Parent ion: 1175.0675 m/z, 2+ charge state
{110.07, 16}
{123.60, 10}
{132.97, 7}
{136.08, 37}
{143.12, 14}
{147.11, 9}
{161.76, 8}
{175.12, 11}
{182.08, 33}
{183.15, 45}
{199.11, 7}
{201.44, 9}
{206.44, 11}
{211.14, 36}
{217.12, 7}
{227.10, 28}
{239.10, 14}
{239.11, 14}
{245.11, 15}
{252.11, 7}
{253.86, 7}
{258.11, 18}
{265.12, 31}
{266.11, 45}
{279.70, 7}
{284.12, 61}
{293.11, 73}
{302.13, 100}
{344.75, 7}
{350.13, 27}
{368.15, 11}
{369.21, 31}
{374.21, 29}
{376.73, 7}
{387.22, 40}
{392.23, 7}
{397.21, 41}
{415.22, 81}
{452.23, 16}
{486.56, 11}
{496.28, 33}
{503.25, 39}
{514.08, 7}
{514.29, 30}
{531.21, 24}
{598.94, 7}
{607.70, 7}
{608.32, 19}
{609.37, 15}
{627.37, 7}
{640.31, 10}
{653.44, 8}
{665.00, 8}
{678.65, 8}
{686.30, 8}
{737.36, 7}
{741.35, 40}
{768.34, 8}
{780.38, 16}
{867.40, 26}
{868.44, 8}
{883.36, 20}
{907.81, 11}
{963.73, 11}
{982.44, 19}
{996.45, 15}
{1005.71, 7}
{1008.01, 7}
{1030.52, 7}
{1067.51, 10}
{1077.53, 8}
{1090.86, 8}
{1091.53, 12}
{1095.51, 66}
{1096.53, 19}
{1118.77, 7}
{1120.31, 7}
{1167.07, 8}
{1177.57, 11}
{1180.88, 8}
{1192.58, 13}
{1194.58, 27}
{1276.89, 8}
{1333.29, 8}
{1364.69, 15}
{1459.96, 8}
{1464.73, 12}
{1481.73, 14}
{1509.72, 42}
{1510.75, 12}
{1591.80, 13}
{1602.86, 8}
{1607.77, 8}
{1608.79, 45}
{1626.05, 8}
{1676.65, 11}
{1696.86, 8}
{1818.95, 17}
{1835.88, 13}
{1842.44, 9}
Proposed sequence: (+42.01)-TTGIVLDSGDGVTHNVPIYEGY
Est. probability: 99%
Elemental formula: C104H157N25O37
Theoretical neutral mass: 2348.1172 Da
Precursor mass error: +1.4 ppm
Intensity explained: 56%
Backbone bonds with an ion: 11 of 21
Assigned peaks:
| m/z | ion |
|---|---|
| 182.08 | y1 |
| 239.10 | y2 |
| 368.15 | y3 |
| 531.21 | y4 |
| 741.35 | y6 |
| 245.11 | b2 |
| 302.13 | b3 |
| 415.22 | b4 |
| 514.29 | b5 |
| 627.37 | b6 |
| 1509.72 | b15 |
| 1608.79 | b16 |
| 350.13 | y3-18 |
| 227.10 | b2-18 |
| 284.12 | b3-18 |
| 397.21 | b4-18 |
| 496.28 | b5-18 |
| 609.37 | b6-18 |
| 868.44 | b9-18 |
| 217.12 | a2 |
| 387.22 | a4 |
| 1481.73 | a15 |
| 183.15 | internal-PI-28 |
| 211.14 | internal-PI |
| 239.11 | internal-TH |
| 252.11 | internal-HN |
| 265.12 | internal-YE-28 |
| 293.11 | internal-YE |
| 374.21 | internal-PIY |
| 452.23 | internal-VTHN |
| 503.25 | internal-PIYE |
| 110.07 | Imm-H |
| 136.08 | Imm-Y |

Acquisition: The sample was prepared from Homo sapiens. Sample conditions: clinical group: histologically normal; time: adult; material: urinary bladder; extract: SDS-PAGE gel protein fractionation; method: gel fractionation, LTQ Orbitrap Elite; fraction: 15. The peptide ions were fragmented by HCD.